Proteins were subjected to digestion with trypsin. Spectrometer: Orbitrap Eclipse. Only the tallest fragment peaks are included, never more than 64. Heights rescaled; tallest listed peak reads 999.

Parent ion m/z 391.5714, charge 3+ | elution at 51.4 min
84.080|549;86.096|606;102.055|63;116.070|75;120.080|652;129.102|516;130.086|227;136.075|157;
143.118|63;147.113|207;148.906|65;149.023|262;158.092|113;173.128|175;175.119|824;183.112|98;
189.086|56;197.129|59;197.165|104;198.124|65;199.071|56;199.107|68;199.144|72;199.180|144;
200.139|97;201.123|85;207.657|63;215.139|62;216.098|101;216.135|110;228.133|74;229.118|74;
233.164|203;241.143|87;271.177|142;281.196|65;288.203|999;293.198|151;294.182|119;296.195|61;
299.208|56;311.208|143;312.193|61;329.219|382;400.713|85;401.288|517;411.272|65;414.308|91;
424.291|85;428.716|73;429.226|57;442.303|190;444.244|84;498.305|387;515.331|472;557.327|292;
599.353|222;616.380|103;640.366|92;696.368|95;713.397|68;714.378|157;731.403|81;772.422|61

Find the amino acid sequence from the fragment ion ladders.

Charge 3+ and m/z 391.5714 put the neutral mass of the precursor at 1171.692 Da.

From a start of water plus a proton (19.018), the y ions read from the C-terminal end:
y1 175.119: +156.101 = R
y2 288.203: +113.084 = L/I
y3 401.288: +113.085 = L/I
y4 515.331: +114.043 = N
y5 616.380: +101.049 = T
y6 731.403: +115.023 = D
From the end of the y ladder to the whole peptide (MH+): 441.30 = a stretch of undetermined residues

b series, N-terminal residue first, counted from a proton (1.007):
b2 216.135: +215.128 = possibly K + S
b3 329.219: +113.084 = L/I
b4 442.303: +113.084 = L/I
b5 557.327: +115.024 = D
b7 772.422: +215.095 = possibly N + T, or Q + S
Step from the final b ion to the whole peptide (MH+ - H2O): 382.27 = a stretch of undetermined residues

Sequence with mass gaps: [215.128 Da]LLDTNLLR. I and L are not distinguished.

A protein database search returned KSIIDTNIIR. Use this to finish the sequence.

Gap 215.128 -> KS (215.127)
Whole peptide: calculated 1171.692 Da, measured 1171.692.

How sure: confident
Peak identities: y1 = 175.119 | y2 = 288.203 | y3 = 401.288 | y4 = 515.331 | y5 = 616.380 | y6 = 731.403 | b2 = 216.135 | b3 = 329.219 | b4 = 442.303 | b5 = 557.327 | b7 = 772.422 | y1-NH3 = 158.092 | y2-NH3 = 271.177 | y4-NH3 = 498.305 | y5-NH3 = 599.353 | y6-H2O = 713.397 | y6-NH3 = 714.378 | b2-H2O = 198.124 | b2-NH3 = 199.107 | b3-H2O = 311.208 | b3-NH3 = 312.193 | b4-H2O = 424.291 | b6-H2O = 640.366 | a4 = 414.308 | int SI-CO = 173.128 | int SI-H2O = 183.112 | int NI-CO = 200.139 | int SI = 201.123 | int TN = 216.098 | int NI = 228.133 | int ID = 229.118 | immonium K-NH3 = 84.080 | immonium L/I = 86.096